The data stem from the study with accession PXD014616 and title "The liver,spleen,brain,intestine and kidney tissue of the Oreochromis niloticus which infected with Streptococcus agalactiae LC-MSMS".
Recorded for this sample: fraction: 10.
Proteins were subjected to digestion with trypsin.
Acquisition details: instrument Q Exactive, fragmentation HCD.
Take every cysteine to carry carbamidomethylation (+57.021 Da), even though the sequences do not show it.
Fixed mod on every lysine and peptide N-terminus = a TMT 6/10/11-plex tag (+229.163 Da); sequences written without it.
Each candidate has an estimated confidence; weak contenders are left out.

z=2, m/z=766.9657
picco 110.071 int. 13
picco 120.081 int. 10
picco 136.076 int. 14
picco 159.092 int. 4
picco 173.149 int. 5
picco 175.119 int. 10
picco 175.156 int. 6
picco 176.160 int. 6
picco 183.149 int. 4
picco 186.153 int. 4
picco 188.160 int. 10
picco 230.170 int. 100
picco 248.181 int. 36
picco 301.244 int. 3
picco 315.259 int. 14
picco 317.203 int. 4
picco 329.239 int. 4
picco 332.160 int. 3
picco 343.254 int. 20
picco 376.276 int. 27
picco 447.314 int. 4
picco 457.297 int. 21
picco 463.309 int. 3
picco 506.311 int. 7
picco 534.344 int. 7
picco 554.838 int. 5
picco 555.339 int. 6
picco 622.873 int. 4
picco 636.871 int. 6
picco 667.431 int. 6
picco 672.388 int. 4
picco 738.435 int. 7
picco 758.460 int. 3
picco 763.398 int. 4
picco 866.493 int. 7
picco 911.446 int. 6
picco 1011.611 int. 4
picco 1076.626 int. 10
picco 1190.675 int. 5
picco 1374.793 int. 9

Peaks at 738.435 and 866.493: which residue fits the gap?
Delta = 128.058; match: glutamine (Q) (residue mass 128.059).

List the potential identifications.
INPIQGFSAK
Reliability: confident, 99%

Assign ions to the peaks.
120.081: Imm-F, 230.170: tag ion, 315.259: a1, 343.254: b1, 376.276: y1, 447.314: y2, 457.297: b2, 534.344: y3, 667.431: b4, 738.435: y5, 866.493: y6, 1076.626: y8, 1190.675: y9

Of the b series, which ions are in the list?
b1, b2 and b4.